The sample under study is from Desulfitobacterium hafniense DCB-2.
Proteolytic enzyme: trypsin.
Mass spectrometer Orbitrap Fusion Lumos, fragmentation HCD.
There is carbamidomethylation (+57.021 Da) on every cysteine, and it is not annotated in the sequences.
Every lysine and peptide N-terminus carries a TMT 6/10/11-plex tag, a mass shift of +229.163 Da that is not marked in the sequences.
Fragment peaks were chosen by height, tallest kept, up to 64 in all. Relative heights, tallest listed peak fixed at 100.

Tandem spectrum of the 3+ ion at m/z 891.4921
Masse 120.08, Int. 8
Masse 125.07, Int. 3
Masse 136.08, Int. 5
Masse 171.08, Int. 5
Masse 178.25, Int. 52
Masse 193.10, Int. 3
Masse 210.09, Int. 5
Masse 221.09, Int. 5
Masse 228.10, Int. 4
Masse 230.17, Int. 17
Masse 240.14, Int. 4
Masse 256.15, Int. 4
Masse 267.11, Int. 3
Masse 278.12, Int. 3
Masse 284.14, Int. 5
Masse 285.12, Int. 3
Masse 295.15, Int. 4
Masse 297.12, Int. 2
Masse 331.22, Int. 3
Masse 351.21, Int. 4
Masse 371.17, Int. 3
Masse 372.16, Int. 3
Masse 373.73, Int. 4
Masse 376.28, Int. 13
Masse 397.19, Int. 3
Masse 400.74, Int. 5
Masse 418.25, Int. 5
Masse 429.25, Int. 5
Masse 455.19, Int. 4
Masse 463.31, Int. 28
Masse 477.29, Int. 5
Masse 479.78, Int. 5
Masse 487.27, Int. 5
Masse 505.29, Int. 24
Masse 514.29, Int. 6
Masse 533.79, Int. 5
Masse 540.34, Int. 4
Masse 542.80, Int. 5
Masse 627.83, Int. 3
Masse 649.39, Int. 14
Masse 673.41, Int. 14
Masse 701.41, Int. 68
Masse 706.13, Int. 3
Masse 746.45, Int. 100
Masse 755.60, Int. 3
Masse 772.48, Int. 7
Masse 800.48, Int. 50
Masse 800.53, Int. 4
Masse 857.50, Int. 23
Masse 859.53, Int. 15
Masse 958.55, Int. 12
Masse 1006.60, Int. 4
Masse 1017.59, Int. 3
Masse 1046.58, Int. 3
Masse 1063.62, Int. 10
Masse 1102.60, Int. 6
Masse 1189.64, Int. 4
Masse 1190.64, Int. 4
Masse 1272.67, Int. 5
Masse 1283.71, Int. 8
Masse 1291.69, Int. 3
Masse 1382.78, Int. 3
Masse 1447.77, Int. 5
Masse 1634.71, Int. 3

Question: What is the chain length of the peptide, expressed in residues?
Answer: Residue count: 22.

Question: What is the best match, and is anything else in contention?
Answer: TSSPVVGTSGSTVGYGFLPWSK - very strong

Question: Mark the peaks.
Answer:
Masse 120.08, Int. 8 immonium F
Masse 125.07, Int. 3 none
Masse 136.08, Int. 5 immonium Y
Masse 171.08, Int. 5 none
Masse 178.25, Int. 52 none
Masse 193.10, Int. 3 int. GY-CO
Masse 210.09, Int. 5 none
Masse 221.09, Int. 5 int. GY
Masse 228.10, Int. 4 none
Masse 230.17, Int. 17 tag ion
Masse 240.14, Int. 4 none
Masse 256.15, Int. 4 int. PW-CO
Masse 267.11, Int. 3 none
Masse 278.12, Int. 3 int. GYG
Masse 284.14, Int. 5 int. PW
Masse 285.12, Int. 3 none
Masse 295.15, Int. 4 none
Masse 297.12, Int. 2 none
Masse 331.22, Int. 3 b1
Masse 351.21, Int. 4 none
Masse 371.17, Int. 3 int. PWS
Masse 372.16, Int. 3 none
Masse 373.73, Int. 4 y4^2
Masse 376.28, Int. 13 y1
Masse 397.19, Int. 3 none
Masse 400.74, Int. 5 none
Masse 418.25, Int. 5 b2
Masse 429.25, Int. 5 none
Masse 455.19, Int. 4 none
Masse 463.31, Int. 28 y2
Masse 477.29, Int. 5 a3
Masse 479.78, Int. 5 none
Masse 487.27, Int. 5 b3-H2O
Masse 505.29, Int. 24 b3
Masse 514.29, Int. 6 none
Masse 533.79, Int. 5 none
Masse 540.34, Int. 4 none
Masse 542.80, Int. 5 none
Masse 627.83, Int. 3 none
Masse 649.39, Int. 14 y3
Masse 673.41, Int. 14 a5
Masse 701.41, Int. 68 b5
Masse 706.13, Int. 3 none
Masse 746.45, Int. 100 y4
Masse 755.60, Int. 3 none
Masse 772.48, Int. 7 a6
Masse 800.48, Int. 50 b6
Masse 800.53, Int. 4 none
Masse 857.50, Int. 23 b7
Masse 859.53, Int. 15 y5
Masse 958.55, Int. 12 b8
Masse 1006.60, Int. 4 y6
Masse 1017.59, Int. 3 none
Masse 1046.58, Int. 3 none
Masse 1063.62, Int. 10 y7
Masse 1102.60, Int. 6 b10
Masse 1189.64, Int. 4 b11
Masse 1190.64, Int. 4 b11 M+1
Masse 1272.67, Int. 5 b12-H2O
Masse 1283.71, Int. 8 y9
Masse 1291.69, Int. 3 none
Masse 1382.78, Int. 3 y10
Masse 1447.77, Int. 5 none
Masse 1634.71, Int. 3 none

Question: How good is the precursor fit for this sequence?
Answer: Error in ppm: +10.5 (calculated m/z 891.4827).